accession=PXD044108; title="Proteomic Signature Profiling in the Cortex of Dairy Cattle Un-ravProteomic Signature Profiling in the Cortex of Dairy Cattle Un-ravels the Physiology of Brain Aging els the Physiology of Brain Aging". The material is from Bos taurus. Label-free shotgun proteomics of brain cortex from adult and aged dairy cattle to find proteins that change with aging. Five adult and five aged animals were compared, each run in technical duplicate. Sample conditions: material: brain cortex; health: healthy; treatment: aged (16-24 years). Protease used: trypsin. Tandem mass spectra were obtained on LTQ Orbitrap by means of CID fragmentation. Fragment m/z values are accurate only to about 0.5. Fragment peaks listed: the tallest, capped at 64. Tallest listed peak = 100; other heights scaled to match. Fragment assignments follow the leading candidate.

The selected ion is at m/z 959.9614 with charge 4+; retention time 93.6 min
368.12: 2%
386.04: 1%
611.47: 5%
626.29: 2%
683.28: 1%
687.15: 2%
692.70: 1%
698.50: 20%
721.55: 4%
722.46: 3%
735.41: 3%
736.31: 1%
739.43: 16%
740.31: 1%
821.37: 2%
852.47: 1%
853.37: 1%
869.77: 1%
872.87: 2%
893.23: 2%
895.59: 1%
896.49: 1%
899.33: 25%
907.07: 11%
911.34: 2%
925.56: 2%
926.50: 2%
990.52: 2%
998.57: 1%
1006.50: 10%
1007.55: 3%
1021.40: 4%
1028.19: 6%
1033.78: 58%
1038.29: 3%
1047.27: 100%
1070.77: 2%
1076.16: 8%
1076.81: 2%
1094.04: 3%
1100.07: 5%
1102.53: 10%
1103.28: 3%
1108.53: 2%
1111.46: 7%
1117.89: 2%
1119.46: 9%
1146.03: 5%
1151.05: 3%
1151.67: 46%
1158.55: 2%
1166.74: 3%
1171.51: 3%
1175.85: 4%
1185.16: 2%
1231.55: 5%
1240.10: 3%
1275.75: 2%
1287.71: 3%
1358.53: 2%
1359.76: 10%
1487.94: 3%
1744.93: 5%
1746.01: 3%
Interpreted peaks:
ion	m/z
y11	1166.74
y16^2	899.33
y19^2	1047.27
y19^3	698.50
y20^2	1111.46
y21^2	1175.85
y22^2	1240.10
y23^2	1275.75
y25^2	1359.76
y25^3	907.07
y29^3	1033.78
y31^3	1100.07
y33^3	1151.67
b7	611.47
b8	739.43
b11	990.52
b12	1119.46
b14	1287.71
b16	1487.94
b18	1744.93
b21^2	1021.40
y19-18^2	1038.29
b8-18	721.55
b12-17 or y20-18^2	1102.53
b8 iso1	740.31
b18 iso1	1746.01
Possible peptides: {"EGAQPGAQPGPEPAAEEQPQAPEQFEEAAAHSTPVRK": "confident"}
Mods: none | Precursor mass error: +3.3 ppm | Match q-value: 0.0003 | From protein: Protein 4.1 (EPB41L3, E1B7S3) | Protein positions: 26-62 | Observed mass: 3835.816 Da | Order not shown by the fragments: E1-Q4, P5-G6, P9-P11, P13-A14, P19-A21, P22-E26, E27-K37